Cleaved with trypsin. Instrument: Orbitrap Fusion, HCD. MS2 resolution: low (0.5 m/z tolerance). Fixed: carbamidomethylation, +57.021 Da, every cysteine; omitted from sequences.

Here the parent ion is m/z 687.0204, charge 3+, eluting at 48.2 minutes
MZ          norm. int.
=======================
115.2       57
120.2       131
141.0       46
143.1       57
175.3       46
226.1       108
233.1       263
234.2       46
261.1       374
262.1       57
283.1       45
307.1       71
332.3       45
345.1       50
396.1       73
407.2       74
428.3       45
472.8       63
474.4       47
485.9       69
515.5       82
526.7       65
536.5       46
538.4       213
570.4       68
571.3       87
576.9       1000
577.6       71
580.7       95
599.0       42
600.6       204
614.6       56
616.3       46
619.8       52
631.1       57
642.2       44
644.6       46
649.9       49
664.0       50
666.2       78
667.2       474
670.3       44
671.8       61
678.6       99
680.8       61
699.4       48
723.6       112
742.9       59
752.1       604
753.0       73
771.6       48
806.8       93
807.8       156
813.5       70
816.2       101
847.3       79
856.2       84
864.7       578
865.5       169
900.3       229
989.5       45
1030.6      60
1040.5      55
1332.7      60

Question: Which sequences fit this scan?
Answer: FLAPQGISTDSEAGPKDVAR
How sure: 99%

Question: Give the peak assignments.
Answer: 576.9 [y17^3], 752.1 [y15^2], 864.7 [y17^2], 667.2 [y13^2], 261.1 [b2], 233.1 [a2], 900.3 [y18^2], 538.4 [y16-18^3], 600.6 [y18^3], 120.2 [Imm-F], 723.6 [y14^2], 816.2 [y16^2], 806.8 [y16-18^2], 571.3 [y5-17], 515.5 [y10^2], 813.5 [y8], 570.4 [y5-18], 1332.7 [y13], 1030.6 [b10], 345.1 [y3], 332.3 [b3]

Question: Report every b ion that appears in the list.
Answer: b2, b3 and b10.

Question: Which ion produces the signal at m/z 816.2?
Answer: The ion observed at m/z 816.2 is y16^2. It represents the last 16 residues (QGISTDSEAGPKDVAR), charge 2+.

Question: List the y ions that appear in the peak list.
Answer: y3, y8, y10, y13, y14, y15, y16, y17 and y18.

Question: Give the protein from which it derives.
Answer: Metal ABC transporter substrate-binding protein (KEC54_16070, A0AAX3W9K9), residues 220 to 239 (not unique: other genes encoding it, 2).